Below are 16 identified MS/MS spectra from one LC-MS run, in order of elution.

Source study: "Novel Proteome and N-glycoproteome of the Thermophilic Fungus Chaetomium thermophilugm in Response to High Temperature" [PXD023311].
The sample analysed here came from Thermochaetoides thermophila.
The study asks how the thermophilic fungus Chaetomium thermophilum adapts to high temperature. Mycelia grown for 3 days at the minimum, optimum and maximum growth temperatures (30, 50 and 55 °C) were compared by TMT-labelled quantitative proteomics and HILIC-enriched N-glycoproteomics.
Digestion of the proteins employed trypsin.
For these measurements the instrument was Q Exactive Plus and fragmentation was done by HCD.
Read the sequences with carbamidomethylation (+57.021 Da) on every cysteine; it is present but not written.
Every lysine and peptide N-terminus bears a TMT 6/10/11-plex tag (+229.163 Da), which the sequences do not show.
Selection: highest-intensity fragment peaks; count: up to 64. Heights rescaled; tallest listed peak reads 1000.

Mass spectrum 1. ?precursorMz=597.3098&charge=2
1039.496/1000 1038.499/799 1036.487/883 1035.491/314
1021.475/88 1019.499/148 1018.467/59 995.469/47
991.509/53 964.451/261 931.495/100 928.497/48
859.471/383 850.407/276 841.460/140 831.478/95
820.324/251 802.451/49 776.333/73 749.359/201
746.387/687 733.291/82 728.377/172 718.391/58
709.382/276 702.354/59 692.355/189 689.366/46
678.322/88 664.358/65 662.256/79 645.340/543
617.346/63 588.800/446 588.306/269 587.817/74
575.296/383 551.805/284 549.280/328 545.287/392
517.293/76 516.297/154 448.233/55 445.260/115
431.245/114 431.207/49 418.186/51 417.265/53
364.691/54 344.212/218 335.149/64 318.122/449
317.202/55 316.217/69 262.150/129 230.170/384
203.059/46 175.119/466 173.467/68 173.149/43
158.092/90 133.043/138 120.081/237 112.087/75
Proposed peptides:
- NTAETICR - 99%
Precursor mass error: -1.9 ppm | Bonds covered: 7 of 7 | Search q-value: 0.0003 | Protein's organism: Chaetomium thermophilum | Neutral mass: 1192.605 Da
Ions assigned:
y1	175.119
y2	335.149
y3	448.233
y4	549.280
y5	678.322
y6	749.359
y7	850.407
b1	344.212
b2	445.260
b3	516.297
b4	645.340
b5	746.387
b6	859.471
b7	1019.499
y1-NH3	158.092
y2-NH3	318.122
y3-NH3	431.207
b5-H2O	728.377
b6-H2O	841.460
a1	316.217
a2	417.265
a4	617.346
a5	718.391
a6	831.478
a7	991.509
prec-H2O(2+)	588.306
prec-NH3(2+)	588.800
imm R-NH3	112.087
imm C(cam)	133.043
tag ion	230.170

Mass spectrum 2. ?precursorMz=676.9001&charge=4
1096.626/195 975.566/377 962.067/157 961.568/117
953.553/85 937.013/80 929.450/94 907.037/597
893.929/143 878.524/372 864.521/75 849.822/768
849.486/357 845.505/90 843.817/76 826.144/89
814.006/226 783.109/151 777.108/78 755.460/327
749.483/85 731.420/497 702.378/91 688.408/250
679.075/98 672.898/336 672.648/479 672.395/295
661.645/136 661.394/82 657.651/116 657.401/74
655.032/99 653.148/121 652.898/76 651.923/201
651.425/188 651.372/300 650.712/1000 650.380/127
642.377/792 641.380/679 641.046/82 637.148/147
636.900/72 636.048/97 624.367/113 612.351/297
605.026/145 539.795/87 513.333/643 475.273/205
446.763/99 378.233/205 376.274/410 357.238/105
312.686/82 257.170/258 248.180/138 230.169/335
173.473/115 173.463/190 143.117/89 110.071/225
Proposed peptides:
- KEEVKPVEEGHLEHK - 99%
Precursor mass error: -0.7 ppm | Bonds covered: 10 of 14 | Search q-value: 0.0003 | Protein's organism: Chaetomium thermophilum | Neutral mass: 2703.571 Da
Ions assigned:
y1	376.274
y2	513.333
y2(2+)	257.170
y3	642.377
y4	755.460
y4(2+)	378.233
y5(2+)	446.763
y6(2+)	475.273
y7(2+)	539.795
y10(2+)	702.378
b3	845.505
b5(2+)	651.425
b7(2+)	749.483
b8(2+)	814.006
b9(2+)	878.524
b10(2+)	907.037
b10(3+)	605.026
b11(2+)	975.566
b11(3+)	650.712
b12(3+)	688.408
b13(2+)	1096.626
b13(3+)	731.420
b14(3+)	777.108
y3-H2O	624.367
y3-H2O(2+)	312.686
prec-H2O(4+)	672.395
prec-NH3(4+)	672.648
imm H	110.071
tag ion	230.169
b5(2+) M+1	651.923
prec-NH3(4+) M+1	672.898

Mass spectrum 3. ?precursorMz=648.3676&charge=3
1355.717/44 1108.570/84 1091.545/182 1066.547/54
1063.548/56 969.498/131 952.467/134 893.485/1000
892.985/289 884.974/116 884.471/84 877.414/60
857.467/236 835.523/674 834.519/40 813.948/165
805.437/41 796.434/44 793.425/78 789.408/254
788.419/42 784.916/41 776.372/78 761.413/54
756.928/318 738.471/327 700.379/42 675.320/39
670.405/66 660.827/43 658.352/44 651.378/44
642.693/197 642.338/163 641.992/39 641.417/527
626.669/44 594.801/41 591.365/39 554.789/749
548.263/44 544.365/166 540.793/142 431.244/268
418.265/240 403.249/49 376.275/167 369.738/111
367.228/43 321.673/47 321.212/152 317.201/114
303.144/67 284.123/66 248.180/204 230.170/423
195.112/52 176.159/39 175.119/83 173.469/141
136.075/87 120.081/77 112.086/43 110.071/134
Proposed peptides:
- SNPNFYRPPPPAK - 99%
Precursor mass error: -1.1 ppm | Bonds covered: 10 of 12 | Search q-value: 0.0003 | Protein's organism: Chaetomium thermophilum | Neutral mass: 1942.081 Da
Ions assigned:
y1	376.275
y3	544.365
y4	641.417
y4(2+)	321.212
y5	738.471
y5(2+)	369.738
y6	835.523
y6(2+)	418.265
y9(2+)	651.378
y11(2+)	756.928
y12(2+)	813.948
b1	317.201
b2	431.244
b4	642.338
b5	789.408
b6	952.467
b7	1108.570
b7(2+)	554.789
y12-NH3(2+)	805.437
b7-NH3	1091.545
b8-NH3(2+)	594.801
a2	403.249
a5	761.413
prec-NH3(3+)	642.693
int(PP)	195.112
imm R-NH3	112.086
imm F	120.081
imm Y	136.075
tag ion	230.170

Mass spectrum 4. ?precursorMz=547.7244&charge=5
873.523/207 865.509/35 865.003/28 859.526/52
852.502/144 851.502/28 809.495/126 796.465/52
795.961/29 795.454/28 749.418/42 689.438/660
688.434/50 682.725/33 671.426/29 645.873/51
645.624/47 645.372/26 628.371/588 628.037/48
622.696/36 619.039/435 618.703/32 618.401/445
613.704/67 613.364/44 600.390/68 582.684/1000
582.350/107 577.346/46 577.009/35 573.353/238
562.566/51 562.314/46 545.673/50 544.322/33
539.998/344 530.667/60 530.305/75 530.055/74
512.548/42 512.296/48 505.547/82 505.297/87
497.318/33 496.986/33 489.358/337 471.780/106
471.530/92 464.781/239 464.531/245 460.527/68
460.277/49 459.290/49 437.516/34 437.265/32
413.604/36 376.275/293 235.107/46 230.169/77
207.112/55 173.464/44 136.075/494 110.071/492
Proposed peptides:
- LVRPGKEHLEQHYAELK - 99%
Precursor mass error: -1.5 ppm | Bonds covered: 10 of 16 | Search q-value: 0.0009 | Protein's organism: Chaetomium thermophilum | Neutral mass: 2733.586 Da
Ions assigned:
y1	376.275
y2	489.358
y3	618.401
y4	689.438
y5	852.502
b7(3+)	413.604
b8(2+)	688.434
b8(3+)	459.290
b9(3+)	496.986
b10(2+)	809.495
b10(3+)	539.998
b11(2+)	873.523
b11(3+)	582.684
b12(3+)	628.371
b13(3+)	682.725
b15(3+)	749.418
y3-H2O	600.390
y4-H2O	671.426
b11-NH3(2+)	865.003
prec-NH3(5+)	544.322
int(YA-CO)	207.112
int(YA)	235.107
imm H	110.071
imm Y	136.075
tag ion	230.169
b9(3+) M+1	497.318
b11-NH3(2+) M+1	865.509

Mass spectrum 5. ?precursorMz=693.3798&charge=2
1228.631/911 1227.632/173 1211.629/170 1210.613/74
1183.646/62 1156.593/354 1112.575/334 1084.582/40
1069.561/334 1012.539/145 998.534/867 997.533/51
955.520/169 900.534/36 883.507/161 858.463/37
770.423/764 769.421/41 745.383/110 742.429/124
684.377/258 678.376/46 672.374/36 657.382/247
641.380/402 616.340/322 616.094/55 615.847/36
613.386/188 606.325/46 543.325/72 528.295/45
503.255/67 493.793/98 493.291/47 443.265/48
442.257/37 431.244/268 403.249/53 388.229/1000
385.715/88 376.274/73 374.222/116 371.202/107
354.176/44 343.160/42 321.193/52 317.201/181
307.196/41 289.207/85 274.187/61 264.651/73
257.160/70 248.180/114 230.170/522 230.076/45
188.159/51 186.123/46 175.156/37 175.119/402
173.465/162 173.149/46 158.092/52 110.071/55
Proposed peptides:
- SGGPIELDNVR - 99%
Precursor mass error: -4.5 ppm | Bonds covered: 10 of 10 | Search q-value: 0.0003 | Protein's organism: Chaetomium thermophilum | Neutral mass: 1384.745 Da
Ions assigned:
y1	175.119
y2	274.187
y3	388.229
y4	503.255
y5	616.340
y6	745.383
y7	858.463
y8	955.520
y9	1012.539
y10	1069.561
b1	317.201
b2	374.222
b3	431.244
b4	528.295
b5	641.380
b6	770.423
b7	883.507
b8	998.534
b9	1112.575
y1-NH3	158.092
y2-NH3	257.160
y3-NH3	371.202
a1	289.207
a3	403.249
a5	613.386
a6	742.429
a9	1084.582
prec-H2O(2+)	684.377
int(DN)	230.076
int(LDN)	343.160
tag ion	230.170

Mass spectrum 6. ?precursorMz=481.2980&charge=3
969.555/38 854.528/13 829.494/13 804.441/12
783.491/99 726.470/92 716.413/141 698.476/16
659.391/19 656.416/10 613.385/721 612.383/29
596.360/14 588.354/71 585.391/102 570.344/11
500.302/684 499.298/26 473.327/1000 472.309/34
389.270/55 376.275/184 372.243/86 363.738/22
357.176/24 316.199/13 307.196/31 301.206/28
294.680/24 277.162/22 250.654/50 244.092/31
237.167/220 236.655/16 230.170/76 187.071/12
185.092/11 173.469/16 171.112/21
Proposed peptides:
- AAQLLGADPK - 99%
Precursor mass error: +1.1 ppm | Bonds covered: 9 of 9 | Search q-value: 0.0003 | Protein's organism: Chaetomium thermophilum | Neutral mass: 1440.872 Da
Ions assigned:
y1	376.275
y2	473.327
y2(2+)	237.167
y3	588.354
y3(2+)	294.680
y4	659.391
y5	716.413
y6	829.494
b1	301.206
b2	372.243
b3	500.302
b4	613.385
b5	726.470
b6	783.491
b7	854.528
b8	969.555
y3-H2O	570.344
b4-NH3	596.360
a3	472.309
a4	585.391
a5	698.476
int(LG)	171.112
int(AD)	187.071
int(GAD)	244.092
int(LGAD)	357.176
tag ion	230.170

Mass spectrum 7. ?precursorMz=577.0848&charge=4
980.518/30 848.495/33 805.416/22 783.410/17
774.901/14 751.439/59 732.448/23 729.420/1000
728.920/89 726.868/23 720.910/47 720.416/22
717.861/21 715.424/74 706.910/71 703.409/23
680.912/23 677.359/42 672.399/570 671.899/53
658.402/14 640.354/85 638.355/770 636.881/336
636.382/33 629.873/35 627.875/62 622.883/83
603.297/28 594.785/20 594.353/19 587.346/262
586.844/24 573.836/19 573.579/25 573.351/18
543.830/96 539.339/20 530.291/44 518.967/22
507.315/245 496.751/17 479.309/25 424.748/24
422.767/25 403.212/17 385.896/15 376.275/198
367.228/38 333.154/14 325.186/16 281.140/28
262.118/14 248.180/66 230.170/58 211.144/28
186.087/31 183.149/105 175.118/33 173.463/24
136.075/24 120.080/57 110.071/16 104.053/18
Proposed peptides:
- QKELESVANPIMMK - 99%
Precursor mass error: -2.3 ppm | Bonds covered: 11 of 13 | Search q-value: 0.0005 | Protein's organism: Chaetomium thermophilum | Neutral mass: 2304.310 Da
Ions assigned:
y1	376.275
y2	507.315
y3	638.355
y4	751.439
y5	848.495
y5(2+)	424.748
b3(2+)	422.767
b4(2+)	479.309
b5(2+)	543.830
b6(2+)	587.346
b7(2+)	636.881
b8(2+)	672.399
b9(2+)	729.420
b7-H2O(2+)	627.875
b9-H2O(2+)	720.416
b9-NH3(2+)	720.910
int(PI-CO)	183.149
int(AN)	186.087
int(PI)	211.144
int(NPI)	325.186
imm M	104.053
tag ion	230.170

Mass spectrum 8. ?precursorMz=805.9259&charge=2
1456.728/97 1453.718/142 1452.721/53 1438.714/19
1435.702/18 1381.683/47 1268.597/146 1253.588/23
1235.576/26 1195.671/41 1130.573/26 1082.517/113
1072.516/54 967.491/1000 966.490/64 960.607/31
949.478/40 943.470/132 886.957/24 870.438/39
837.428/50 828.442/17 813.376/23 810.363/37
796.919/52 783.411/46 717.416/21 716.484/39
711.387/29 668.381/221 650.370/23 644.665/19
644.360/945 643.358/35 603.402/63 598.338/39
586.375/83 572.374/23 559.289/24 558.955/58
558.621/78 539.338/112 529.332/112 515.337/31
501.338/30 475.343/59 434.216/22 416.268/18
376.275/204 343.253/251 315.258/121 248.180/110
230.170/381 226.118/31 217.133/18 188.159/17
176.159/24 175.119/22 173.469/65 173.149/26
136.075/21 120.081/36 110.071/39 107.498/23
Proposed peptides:
- LWDPSDEYK - 99%
Precursor mass error: -1.3 ppm | Bonds covered: 8 of 8 | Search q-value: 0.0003 | Protein's organism: Chaetomium thermophilum | Neutral mass: 1609.837 Da
Ions assigned:
y1	376.275
y2	539.338
y3	668.381
y4	783.411
y5	870.438
y6	967.491
y7	1082.517
y8	1268.597
b1	343.253
b2	529.332
b3	644.360
b5	828.442
b6	943.470
b7	1072.516
b8	1235.576
y3-H2O	650.370
y6-H2O	949.478
a1	315.258
a2	501.338
prec-H2O(2+)	796.919
imm Y	136.075
tag ion	230.170

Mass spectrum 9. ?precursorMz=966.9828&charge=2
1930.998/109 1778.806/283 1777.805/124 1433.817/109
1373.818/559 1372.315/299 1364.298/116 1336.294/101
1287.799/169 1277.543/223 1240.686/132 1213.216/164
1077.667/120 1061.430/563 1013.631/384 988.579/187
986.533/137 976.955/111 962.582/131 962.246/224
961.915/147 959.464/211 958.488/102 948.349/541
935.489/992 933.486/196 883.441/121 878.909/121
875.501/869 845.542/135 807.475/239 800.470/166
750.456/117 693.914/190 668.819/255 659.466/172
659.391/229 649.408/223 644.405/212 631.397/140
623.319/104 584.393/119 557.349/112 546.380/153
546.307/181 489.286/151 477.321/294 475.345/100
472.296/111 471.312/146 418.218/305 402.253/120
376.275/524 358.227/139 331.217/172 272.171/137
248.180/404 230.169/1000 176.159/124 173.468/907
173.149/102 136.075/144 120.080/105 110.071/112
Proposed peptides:
- GAIITDADM(+15.99)AVPDGWR - 90%
Precursor mass error: -5.4 ppm | Bonds covered: 6 of 15 | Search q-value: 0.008 | Protein's organism: Chaetomium thermophilum | Neutral mass: 1931.951 Da
Ions assigned:
y3	418.218
b2	358.227
b3	471.312
b4	584.393
b6	800.470
b8	986.533
y8-CH4SO	883.441
tag ion	230.169

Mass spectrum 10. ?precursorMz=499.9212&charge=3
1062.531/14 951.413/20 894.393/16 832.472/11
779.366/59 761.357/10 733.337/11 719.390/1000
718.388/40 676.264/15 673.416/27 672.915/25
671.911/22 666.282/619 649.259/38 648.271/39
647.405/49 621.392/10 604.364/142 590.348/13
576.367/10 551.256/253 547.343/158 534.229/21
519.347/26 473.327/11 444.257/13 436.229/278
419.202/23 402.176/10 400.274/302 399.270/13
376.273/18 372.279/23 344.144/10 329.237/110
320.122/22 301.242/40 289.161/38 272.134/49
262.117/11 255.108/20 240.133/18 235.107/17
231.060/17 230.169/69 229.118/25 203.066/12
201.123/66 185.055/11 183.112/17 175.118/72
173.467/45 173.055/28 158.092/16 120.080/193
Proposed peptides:
- VAFGDIDDFNR - 99%
Precursor mass error: -3.0 ppm | Bonds covered: 10 of 10 | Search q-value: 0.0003 | Protein's organism: Chaetomium thermophilum | Neutral mass: 1496.742 Da
Ions assigned:
y1	175.118
y2	289.161
y3	436.229
y4	551.256
y5	666.282
y6	779.366
y7	894.393
y8	951.413
b1	329.237
b2	400.274
b3	547.343
b4	604.364
b5	719.390
b6	832.472
b8	1062.531
y1-NH3	158.092
y2-NH3	272.134
y3-NH3	419.202
y4-NH3	534.229
y5-H2O	648.271
y5-NH3	649.259
y6-H2O	761.357
a1	301.242
a2	372.279
a3	519.347
a4	576.367
int(GD)	173.055
int(DI-CO)	201.123
int(DD-CO)	203.066
int(DI)	229.118
int(DD)	231.060
int(FN)	262.117
int(FGD)	320.122
int(DID)	344.144
imm F	120.080
tag ion	230.169

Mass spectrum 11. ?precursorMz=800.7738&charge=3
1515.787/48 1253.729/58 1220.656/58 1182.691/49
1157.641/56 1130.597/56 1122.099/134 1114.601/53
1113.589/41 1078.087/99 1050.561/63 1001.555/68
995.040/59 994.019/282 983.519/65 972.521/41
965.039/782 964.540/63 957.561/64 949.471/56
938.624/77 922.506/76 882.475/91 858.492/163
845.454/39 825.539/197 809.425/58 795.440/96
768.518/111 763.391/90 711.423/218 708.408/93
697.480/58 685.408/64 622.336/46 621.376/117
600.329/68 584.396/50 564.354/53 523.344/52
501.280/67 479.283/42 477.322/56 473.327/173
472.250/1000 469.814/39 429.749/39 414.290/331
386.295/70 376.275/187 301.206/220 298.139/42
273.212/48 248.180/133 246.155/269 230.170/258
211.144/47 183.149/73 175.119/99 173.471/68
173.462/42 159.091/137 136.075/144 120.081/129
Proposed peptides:
- ALPAEFVAEIEGKDPEAR - 99%
Precursor mass error: -4.4 ppm | Bonds covered: 11 of 17 | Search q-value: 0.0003 | Protein's organism: Chaetomium thermophilum | Neutral mass: 2399.300 Da
Ions assigned:
y1	175.119
y2	246.155
y4	472.250
y7	1001.555
y7(2+)	501.280
y8	1130.597
y13(2+)	845.454
y16(2+)	994.019
y17(2+)	1050.561
b1	301.206
b2	414.290
b5	711.423
b6	858.492
b7	957.561
b9	1157.641
b14(2+)	965.039
b16(2+)	1078.087
a1	273.212
a2	386.295
int(LP-CO)	183.149
int(LP)	211.144
int(PAE)	298.139
imm F	120.081
tag ion	230.170

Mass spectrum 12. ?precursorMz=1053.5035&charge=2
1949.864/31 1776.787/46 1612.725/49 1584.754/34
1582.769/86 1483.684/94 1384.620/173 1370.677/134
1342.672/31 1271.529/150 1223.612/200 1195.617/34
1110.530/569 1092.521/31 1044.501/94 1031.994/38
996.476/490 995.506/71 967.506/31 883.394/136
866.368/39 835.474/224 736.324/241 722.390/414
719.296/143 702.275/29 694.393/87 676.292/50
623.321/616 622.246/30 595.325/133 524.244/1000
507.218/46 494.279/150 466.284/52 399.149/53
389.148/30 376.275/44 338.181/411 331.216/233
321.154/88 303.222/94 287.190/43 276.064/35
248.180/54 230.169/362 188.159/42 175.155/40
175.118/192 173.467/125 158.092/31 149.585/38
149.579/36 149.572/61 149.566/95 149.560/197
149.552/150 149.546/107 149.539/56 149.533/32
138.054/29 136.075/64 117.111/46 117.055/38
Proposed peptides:
- TYEVLCDIFPDGEYR - 99%
Precursor mass error: -2.6 ppm | Bonds covered: 12 of 14 | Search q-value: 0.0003 | Protein's organism: Chaetomium thermophilum | Neutral mass: 2104.992 Da
Ions assigned:
y1	175.118
y2	338.181
y4	524.244
y6	736.324
y7	883.394
y8	996.476
y10	1271.529
y11	1384.620
y12	1483.684
y13	1612.725
b1	331.216
b2	494.279
b3	623.321
b4	722.390
b5	835.474
b6	995.506
b7	1110.530
b8	1223.612
b9	1370.677
b11	1582.769
y1-NH3	158.092
y2-NH3	321.154
y4-NH3	507.218
y5-NH3	622.246
y6-NH3	719.296
y7-NH3	866.368
b7-H2O	1092.521
a1	303.222
a2	466.284
a3	595.325
a4	694.393
a6	967.506
a8	1195.617
prec-H2O(2+)	1044.501
int(CD)	276.064
int(LCD)	389.148
int(PDGE)	399.149
imm Y	136.075
tag ion	230.169

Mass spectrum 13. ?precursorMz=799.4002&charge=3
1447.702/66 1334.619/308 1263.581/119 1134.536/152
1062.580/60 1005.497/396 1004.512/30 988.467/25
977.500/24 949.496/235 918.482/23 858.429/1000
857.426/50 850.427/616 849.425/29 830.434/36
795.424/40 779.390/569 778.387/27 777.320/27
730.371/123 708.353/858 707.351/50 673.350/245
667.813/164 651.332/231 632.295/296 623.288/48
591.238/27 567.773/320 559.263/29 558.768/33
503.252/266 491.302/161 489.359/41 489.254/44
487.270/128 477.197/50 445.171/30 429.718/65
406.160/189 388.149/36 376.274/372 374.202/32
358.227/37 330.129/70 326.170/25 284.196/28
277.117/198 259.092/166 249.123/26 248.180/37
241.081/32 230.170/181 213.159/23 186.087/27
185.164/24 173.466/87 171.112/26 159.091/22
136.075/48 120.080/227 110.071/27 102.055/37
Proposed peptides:
- QEWGQFEEALVAAGCDK - 99%
Precursor mass error: -4.0 ppm | Bonds covered: 16 of 16 | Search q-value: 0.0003 | Protein's organism: Chaetomium thermophilum | Neutral mass: 2395.179 Da
Ions assigned:
y1	376.274
y2	491.302
y3	651.332
y3(2+)	326.170
y4	708.353
y5	779.390
y6	850.427
y7	949.496
y8	1062.580
b1	358.227
b2	487.270
b3	673.350
b4	730.371
b5	858.429
b6	1005.497
b7	1134.536
b8	1263.581
b9	1334.619
b10	1447.702
b6-NH3	988.467
a5	830.434
a6	977.500
int(VA)	171.112
int(LV-CO)	185.164
int(GQ)	186.087
int(LV)	213.159
int(EE-H2O)	241.081
int(FE-CO)	249.123
int(EE)	259.092
int(FE)	277.117
int(ALV)	284.196
int(EEA)	330.129
int(FEE-H2O)	388.149
int(FEE)	406.160
int(FEEA)	477.197
imm E	102.055
imm F	120.080
imm W	159.091
tag ion	230.170

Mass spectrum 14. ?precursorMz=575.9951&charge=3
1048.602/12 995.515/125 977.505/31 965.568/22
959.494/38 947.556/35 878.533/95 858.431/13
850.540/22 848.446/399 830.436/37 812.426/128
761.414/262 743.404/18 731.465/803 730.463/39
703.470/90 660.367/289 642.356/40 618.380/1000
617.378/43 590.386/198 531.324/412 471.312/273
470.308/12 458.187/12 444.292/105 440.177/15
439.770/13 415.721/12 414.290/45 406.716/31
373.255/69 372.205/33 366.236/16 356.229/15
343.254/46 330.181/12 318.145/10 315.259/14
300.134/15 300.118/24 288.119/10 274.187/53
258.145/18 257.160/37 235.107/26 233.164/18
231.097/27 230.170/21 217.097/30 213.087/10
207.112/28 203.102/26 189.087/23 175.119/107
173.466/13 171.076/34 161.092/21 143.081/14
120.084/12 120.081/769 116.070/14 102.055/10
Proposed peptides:
- LAGFLFSTESAVVR - 99%
Precursor mass error: -1.7 ppm | Bonds covered: 13 of 13 | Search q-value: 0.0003 | Protein's organism: Chaetomium thermophilum | Neutral mass: 1724.963 Da
Ions assigned:
y1	175.119
y2	274.187
y3	373.255
y4	444.292
y5	531.324
y6	660.367
y7	761.414
y8	848.446
y9	995.515
b1	343.254
b2	414.290
b3	471.312
b4	618.380
b5	731.465
b6	878.533
b7	965.568
y2-NH3	257.160
y3-NH3	356.229
y6-H2O	642.356
y7-H2O	743.404
y7-H2O(2+)	372.205
y8-H2O	830.436
y8-H2O(2+)	415.721
y9-H2O	977.505
b7-H2O	947.556
b8-H2O	1048.602
a1	315.259
a4	590.386
a5	703.470
a6	850.540
int(ST-CO)	161.092
int(ST-H2O)	171.076
int(ST)	189.087
int(TE-CO)	203.102
int(FS-CO)	207.112
int(TE-H2O)	213.087
int(FS-H2O)	217.097
int(TE)	231.097
int(FS)	235.107
int(SAV)	258.145
int(ESA)	288.119
imm E	102.055
imm F	120.081
tag ion	230.170

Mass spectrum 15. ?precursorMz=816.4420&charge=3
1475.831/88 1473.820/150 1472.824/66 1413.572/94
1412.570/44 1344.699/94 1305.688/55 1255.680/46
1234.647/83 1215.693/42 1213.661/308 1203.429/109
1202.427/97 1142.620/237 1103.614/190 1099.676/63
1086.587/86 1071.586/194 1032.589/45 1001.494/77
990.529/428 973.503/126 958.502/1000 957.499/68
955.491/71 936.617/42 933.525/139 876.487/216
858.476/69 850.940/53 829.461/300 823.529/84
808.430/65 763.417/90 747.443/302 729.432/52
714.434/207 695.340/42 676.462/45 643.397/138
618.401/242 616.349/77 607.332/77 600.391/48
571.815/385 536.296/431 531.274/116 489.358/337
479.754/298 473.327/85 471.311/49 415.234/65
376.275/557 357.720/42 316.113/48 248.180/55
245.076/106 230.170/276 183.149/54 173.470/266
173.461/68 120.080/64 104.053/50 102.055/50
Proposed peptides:
- LQTAADELAAMLNEEELK - 99%
Precursor mass error: +0.4 ppm | Bonds covered: 15 of 17 | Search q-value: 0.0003 | Protein's organism: Chaetomium thermophilum | Neutral mass: 2446.304 Da
Ions assigned:
y1	376.275
y2	489.358
y3	618.401
y4	747.443
y5	876.487
y6	990.529
y7	1103.614
y8	1234.647
y9	1305.688
b2	471.311
b4	643.397
b5	714.434
b6	829.461
b7	958.502
b8	1071.586
b9	1142.620
b10	1213.661
b11	1344.699
y3-H2O	600.391
y4-H2O	729.432
y5-H2O	858.476
y6-NH3	973.503
y7-NH3	1086.587
int(DE)	245.076
int(ADE)	316.113
imm E	102.055
imm M	104.053
tag ion	230.170

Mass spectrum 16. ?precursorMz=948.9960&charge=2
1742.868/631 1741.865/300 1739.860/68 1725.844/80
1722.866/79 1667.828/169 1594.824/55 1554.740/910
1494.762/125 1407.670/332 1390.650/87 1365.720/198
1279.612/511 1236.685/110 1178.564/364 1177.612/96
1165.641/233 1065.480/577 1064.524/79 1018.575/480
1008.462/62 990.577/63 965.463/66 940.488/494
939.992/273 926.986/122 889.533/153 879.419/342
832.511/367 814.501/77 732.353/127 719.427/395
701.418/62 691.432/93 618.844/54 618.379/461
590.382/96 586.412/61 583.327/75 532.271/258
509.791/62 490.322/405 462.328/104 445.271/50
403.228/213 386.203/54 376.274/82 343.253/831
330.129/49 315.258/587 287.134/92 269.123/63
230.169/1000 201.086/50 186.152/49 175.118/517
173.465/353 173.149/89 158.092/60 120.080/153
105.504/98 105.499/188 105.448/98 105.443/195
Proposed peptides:
- IFQTLGEFAEEVER - 99%
Precursor mass error: -3.0 ppm | Bonds covered: 12 of 13 | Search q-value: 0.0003 | Protein's organism: Chaetomium thermophilum | Neutral mass: 1895.977 Da
Ions assigned:
y1	175.118
y3	403.228
y4	532.271
y6	732.353
y7	879.419
y8	1008.462
y9	1065.480
y10	1178.564
y11	1279.612
y12	1407.670
y13	1554.740
b1	343.253
b2	490.322
b3	618.379
b4	719.427
b5	832.511
b6	889.533
b7	1018.575
b8	1165.641
b9	1236.685
b10	1365.720
b11	1494.762
b13	1722.866
y1-NH3	158.092
y2-NH3	287.134
y3-NH3	386.203
y12-NH3	1390.650
b4-H2O	701.418
b5-H2O	814.501
a1	315.258
a2	462.328
a3	590.382
a4	691.432
a7	990.577
prec-H2O(2+)	939.992
prec-NH3(2+)	940.488
int(AE)	201.086
int(AEE)	330.129
imm F	120.080
tag ion	230.169
Probable second peptide in the scan: AFADAMEVIPTTLAENAGLNPIK [z=3] - y1 376.274, y3 586.412, b7 965.463, b8 1064.524, b9 1177.612